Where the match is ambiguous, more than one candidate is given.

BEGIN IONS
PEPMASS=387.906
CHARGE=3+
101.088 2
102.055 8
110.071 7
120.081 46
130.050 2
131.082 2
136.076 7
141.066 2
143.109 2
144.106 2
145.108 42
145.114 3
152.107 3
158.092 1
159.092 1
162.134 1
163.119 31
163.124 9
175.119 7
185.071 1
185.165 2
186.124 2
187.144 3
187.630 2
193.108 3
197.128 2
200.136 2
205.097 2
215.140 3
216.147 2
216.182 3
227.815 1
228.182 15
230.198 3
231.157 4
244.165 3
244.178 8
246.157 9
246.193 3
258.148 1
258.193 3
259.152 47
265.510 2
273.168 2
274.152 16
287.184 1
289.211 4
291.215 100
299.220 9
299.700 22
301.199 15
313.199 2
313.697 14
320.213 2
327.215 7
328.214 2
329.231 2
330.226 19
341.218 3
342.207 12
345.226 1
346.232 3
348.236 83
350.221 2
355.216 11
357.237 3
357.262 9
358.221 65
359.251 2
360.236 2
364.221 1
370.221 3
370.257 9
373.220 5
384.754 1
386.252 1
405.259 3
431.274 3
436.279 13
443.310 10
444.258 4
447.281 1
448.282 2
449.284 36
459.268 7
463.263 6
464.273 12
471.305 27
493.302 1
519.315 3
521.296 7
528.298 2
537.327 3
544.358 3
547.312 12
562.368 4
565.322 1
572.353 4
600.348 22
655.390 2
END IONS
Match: [iTRAQ4plex]-NVLELTGK[iTRAQ4plex] (prob. 0.99)
Elemental formula: C46[13C]6H92N12[15N]2O15
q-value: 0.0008
Taxon: Mus musculus
Order taken from the database: none
Explained peaks:
102.055 imm(E)
145.108 whole tag
187.144 int LT-CO
197.128 int LT-H2O
215.140 int LT
231.157 a1
259.152 b1
291.215 y1
330.226 a2
348.236 y2
358.221 b2
431.274 y3-H2O
443.310 a3
449.284 y3
471.305 b3
544.358 y4-H2O
562.368 y4
572.353 a4
600.348 b4

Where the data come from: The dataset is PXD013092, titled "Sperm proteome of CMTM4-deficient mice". organism=Mus musculus. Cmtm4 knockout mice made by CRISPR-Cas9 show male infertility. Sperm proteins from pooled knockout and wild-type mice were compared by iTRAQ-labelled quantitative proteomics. Protease used: trypsin. The peptides were measured on Q Exactive.